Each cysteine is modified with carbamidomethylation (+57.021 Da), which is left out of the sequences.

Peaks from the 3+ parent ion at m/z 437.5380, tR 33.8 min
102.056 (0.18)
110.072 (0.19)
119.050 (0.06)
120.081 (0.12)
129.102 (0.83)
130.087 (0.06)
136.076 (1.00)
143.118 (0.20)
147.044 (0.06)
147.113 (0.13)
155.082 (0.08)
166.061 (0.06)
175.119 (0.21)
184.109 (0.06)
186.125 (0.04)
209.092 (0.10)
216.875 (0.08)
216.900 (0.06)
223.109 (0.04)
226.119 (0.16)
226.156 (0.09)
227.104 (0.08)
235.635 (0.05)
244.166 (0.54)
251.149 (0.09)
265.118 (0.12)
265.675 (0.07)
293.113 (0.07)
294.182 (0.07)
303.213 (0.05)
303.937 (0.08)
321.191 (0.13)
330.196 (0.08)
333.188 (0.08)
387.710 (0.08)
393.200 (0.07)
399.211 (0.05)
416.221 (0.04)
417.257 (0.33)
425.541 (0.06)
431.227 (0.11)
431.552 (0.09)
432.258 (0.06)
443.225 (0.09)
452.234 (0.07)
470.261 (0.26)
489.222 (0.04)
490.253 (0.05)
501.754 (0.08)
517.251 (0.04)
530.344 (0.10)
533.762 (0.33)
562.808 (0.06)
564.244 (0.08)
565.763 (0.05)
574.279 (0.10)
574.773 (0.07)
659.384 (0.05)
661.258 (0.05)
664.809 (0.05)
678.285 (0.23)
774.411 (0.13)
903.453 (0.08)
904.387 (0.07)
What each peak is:
y1 +K 147.113
y2 +P 244.166
y4 +PE 470.261
y4(2+) 235.635
y8(2+) 517.251
y9(2+) +N 574.279
y1-H2O 129.102
y1-NH3 130.087
y2-H2O 226.156
y9-NH3(2+) 565.763
int ERYD 564.244
immonium E 102.056
immonium Y 136.076
Putative peptide: YNERYDPEPK (secure, 98%)
PTMs: none | Precursor error: -1.3 ppm | Order not fixed by the main ion series: E3-D6, P7-E8
Apparently also in the isolation window: NKYEDEINKR, 3+, precursor 436.89. Ions: y1 175.119, y2 303.213, y3 417.257, y4 530.344, y5 659.384, y6 774.411, y7 903.453

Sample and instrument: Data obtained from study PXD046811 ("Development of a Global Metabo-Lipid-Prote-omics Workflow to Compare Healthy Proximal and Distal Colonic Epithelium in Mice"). This one is from Mus musculus. MTBE/MeOH/NH4Cl extraction; protein pellet lysed in urea, reduced, alkylated, trypsin digested, C18 desalted; nanoLC Q Exactive HF-X, DDA, positive mode. Conditions of this sample: genotype: wild type; health: healthy. Protein digestion was performed with trypsin. The instrument was Q Exactive HF-X, and the fragmentation method was HCD.